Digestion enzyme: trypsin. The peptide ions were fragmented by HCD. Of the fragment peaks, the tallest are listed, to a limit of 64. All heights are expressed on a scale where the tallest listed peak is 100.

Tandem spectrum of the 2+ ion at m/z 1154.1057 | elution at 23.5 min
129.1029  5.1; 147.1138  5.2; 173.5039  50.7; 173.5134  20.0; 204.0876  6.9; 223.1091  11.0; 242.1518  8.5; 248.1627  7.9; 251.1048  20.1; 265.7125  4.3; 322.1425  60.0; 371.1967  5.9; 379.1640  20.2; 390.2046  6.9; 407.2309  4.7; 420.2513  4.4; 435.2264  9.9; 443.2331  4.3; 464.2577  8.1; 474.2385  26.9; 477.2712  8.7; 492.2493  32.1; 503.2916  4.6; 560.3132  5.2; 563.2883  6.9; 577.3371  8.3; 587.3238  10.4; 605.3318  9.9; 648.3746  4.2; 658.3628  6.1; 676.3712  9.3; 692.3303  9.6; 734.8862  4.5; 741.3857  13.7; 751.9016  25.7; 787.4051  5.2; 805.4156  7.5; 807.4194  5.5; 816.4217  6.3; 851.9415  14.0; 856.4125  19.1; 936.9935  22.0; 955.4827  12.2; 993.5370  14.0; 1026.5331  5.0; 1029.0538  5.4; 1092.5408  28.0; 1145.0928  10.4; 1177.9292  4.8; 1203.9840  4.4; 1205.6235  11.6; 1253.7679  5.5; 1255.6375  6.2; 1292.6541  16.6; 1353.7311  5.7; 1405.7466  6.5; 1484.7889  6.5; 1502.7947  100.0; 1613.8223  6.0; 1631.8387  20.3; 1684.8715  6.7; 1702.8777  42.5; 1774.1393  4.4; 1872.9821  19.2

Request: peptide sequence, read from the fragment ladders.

The precursor appears at m/z 1154.1057 with charge 2+; its neutral mass is 2306.197 Da.

In the y series, reading runs from the C-terminus and begins at water plus a proton (19.018):
y1 147.1138: +128.0960 = K
y2 248.1627: +101.0489 = T
y4 420.2513: +172.0886 = maybe A + T; order not shown
y5 477.2712: +57.0199 = G
y7 741.3857: +264.1145 = maybe T + Y; order not shown
y8 856.4125: +115.0268 = D
y9 955.4827: +99.0702 = V
y10 1092.5408: +137.0581 = H
y11 1205.6235: +113.0827 = L/I
y12 1292.6541: +87.0306 = S
y13 1405.7466: +113.0925 = L/I
y14 1502.7947: +97.0481 = P
y15 1631.8387: +129.0440 = E
y16 1702.8777: +71.0390 = A
y18 1872.9821: +170.1044 = maybe A + V, or G + L/I; order not shown
The last y ion falls 434.22 short of MH+, which corresponds to an open gap

Here is the b series, read from the N-terminus and starting from a proton (1.007):
b2 251.1048: +250.0975 = maybe S + Y; order not shown
b3 322.1425: +71.0377 = A
b4 435.2264: +113.0839 = L/I
b5 492.2493: +57.0229 = G
b6 605.3318: +113.0825 = L/I
b7 676.3712: +71.0394 = A
b8 805.4156: +129.0444 = E

Putting the steps together: [250.0975]ALGLAEPLSLHVD[264.1145]G[172.0886]TK. This is not a full sequence. L = Leu or Ile.

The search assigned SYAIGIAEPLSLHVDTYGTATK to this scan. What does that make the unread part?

Gap 250.0975 -> SY (250.095)
Gap 264.1145 -> TY (264.111)
Gap 172.0886 -> TA (172.085)
The peptide's calculated mass is 2306.179 Da.

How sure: 99%
Ions assigned:
| m/z | ion |
|---|---|
| 129.1029 | y1-H2O+ |
| 147.1138 | y1+ |
| 223.1091 | a2+ |
| 242.1518 | internal-AIG |
| 248.1627 | y2+ |
| 251.1048 | b2+ |
| 322.1425 | b3+ |
| 371.1967 | internal-GIAE |
| 407.2309 | a4+ |
| 420.2513 | y4+ |
| 435.2264 | b4+ |
| 474.2385 | b5-H2O+ |
| 477.2712 | y5+ |
| 492.2493 | b5+ |
| 577.3371 | a6+ |
| 587.3238 | b6-H2O+ |
| 605.3318 | b6+ |
| 648.3746 | a7+ |
| 658.3628 | b7-H2O+ |
| 676.3712 | b7+ |
| 741.3857 | y7+ |
| 751.9016 | y14++ |
| 787.4051 | b8-H2O+ |
| 805.4156 | b8+ |
| 807.4194 | y15-H2O++ |
| 816.4217 | y15++ |
| 851.9415 | y16++ |
| 856.4125 | y8+ |
| 936.9935 | y18++ |
| 955.4827 | y9+ |
| 993.5370 | y19++ |
| 1029.0538 | y20++ |
| 1092.5408 | y10+ |
| 1145.0928 | parent-H2O++ |
| 1205.6235 | y11+ |
| 1292.6541 | y12+ |
| 1405.7466 | y13+ |
| 1484.7889 | y14-H2O+ |
| 1502.7947 | y14+ |
| 1613.8223 | y15-H2O+ |
| 1631.8387 | y15+ |
| 1684.8715 | y16-H2O+ |
| 1702.8777 | y16+ |
| 1872.9821 | y18+ |